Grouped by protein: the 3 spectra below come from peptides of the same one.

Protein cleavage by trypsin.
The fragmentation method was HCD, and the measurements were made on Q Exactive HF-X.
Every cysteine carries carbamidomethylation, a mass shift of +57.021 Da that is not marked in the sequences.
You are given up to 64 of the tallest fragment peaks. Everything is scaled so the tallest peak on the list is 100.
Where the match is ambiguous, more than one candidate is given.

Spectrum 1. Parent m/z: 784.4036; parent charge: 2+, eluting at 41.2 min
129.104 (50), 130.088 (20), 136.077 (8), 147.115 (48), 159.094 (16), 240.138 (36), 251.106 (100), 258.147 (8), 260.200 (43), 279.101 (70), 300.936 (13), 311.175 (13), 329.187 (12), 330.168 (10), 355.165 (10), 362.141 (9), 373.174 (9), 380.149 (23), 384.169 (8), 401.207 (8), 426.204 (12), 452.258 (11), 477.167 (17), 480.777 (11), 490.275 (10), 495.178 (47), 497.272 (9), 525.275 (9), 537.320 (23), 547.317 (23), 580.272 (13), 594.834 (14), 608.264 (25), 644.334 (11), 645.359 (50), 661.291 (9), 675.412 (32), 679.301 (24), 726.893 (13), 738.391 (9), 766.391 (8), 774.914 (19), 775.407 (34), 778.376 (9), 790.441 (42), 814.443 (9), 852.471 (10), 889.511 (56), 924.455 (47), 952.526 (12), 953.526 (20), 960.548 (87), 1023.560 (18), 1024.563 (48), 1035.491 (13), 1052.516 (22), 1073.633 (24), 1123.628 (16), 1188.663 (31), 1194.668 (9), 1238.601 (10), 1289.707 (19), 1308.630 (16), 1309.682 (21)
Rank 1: DYTDLAVDKGTEIK, near certain
Peak labels: y1+ 147.115; y2+ 260.200; y5+ 547.317; y6+ 675.412; y7+ 790.441; y8+ 889.511; y9+ 960.548; y9++ 480.777; y10+ 1073.633; y10++ 537.320; y11+ 1188.663; y11++ 594.834; y12+ 1289.707; y12++ 645.359; y13++ 726.893; b2+ 279.101; b3+ 380.149; b4+ 495.178; b5+ 608.264; b6+ 679.301; b7+ 778.376; y1-H2O+ 129.104; y1-NH3+ 130.088; b3-H2O+ 362.141; b4-H2O+ 477.167; b6-H2O+ 661.291; a2+ 251.106; a5+ 580.272; parent-H2O++ 775.407; internal-TDL 330.168; internal-TDLA 401.207; imm Y 136.077

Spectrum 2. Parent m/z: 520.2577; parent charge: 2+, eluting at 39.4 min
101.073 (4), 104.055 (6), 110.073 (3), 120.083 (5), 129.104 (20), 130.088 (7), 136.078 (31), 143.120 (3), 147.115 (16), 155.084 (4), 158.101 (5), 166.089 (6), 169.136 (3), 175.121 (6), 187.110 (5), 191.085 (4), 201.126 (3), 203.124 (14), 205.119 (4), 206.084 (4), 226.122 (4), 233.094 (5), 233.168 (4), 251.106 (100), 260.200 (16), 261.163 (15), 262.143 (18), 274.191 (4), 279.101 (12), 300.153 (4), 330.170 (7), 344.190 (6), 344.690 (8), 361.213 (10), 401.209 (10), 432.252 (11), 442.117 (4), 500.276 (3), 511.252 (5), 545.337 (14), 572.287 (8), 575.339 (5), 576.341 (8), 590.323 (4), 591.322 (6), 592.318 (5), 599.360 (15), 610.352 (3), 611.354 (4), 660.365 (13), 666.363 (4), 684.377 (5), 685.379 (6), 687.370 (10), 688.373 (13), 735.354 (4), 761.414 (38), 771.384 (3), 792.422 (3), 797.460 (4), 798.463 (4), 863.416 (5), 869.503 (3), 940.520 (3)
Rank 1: DYTDLAVDK, near certain
Peak labels: y1+ 147.115; y2+ 262.143; y3+ 361.213; y4+ 432.252; y5+ 545.337; y6+ 660.365; y7+ 761.414; b2+ 279.101; y1-H2O+ 129.104; y1-NH3+ 130.088; y3-NH3+ 344.190; a2+ 251.106; parent-H2O++ 511.252; internal-TDL 330.170; internal-TDLA 401.209; imm Y 136.078

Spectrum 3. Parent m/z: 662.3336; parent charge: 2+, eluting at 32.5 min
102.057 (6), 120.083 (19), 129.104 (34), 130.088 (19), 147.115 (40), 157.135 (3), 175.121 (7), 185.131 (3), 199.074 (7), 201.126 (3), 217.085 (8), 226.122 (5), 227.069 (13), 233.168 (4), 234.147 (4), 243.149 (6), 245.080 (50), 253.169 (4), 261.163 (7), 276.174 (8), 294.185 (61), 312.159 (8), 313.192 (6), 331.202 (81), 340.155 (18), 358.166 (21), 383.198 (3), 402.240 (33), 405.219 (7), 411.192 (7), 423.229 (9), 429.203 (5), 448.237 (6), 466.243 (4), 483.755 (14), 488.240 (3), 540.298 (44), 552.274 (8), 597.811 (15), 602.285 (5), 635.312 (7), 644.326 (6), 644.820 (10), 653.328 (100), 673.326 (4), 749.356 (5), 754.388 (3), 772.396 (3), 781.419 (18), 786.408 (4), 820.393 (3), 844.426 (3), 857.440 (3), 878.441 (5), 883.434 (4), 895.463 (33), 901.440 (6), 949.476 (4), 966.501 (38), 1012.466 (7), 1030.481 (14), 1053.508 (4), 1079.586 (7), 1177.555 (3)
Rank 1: EDLANKTEEFK, near certain
Peak labels: y1+ 147.115; y2+ 294.185; y3+ 423.229; y4+ 552.274; y6+ 781.419; y7+ 895.463; y7++ 448.237; y8+ 966.501; y8++ 483.755; y9+ 1079.586; y9++ 540.298; y10++ 597.811; b2+ 245.080; b3+ 358.166; b4+ 429.203; b7+ 772.396; b8+ 901.440; b9+ 1030.481; b10+ 1177.555; y1-H2O+ 129.104; y1-NH3+ 130.088; y2-H2O+ 276.174; y3-H2O+ 405.219; y5-H2O+ 635.312; y7-NH3+ 878.441; y8-NH3+ 949.476; b2-H2O+ 227.069; b3-H2O+ 340.155; b4-H2O+ 411.192; b7-H2O+ 754.388; b8-H2O+ 883.434; b9-H2O+ 1012.466; a1+ 102.057; a2+ 217.085; parent-H2O++ 653.328; internal-LA-CO 157.135; internal-LA 185.131; internal-NK 243.149; internal-KTEE 488.240; imm F 120.083

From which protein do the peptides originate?
YtxH domain-containing protein (RAK27_06805, A0AAW9K207, Carnobacterium maltaromaticum).

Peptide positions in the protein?
EDLANKTEEFK (35-45), DYTDLAVDK (50-58), DYTDLAVDKGTEIK (50-63).

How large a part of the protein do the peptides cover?
Residues covered: 25; residues in the protein: 177; coverage: 14%.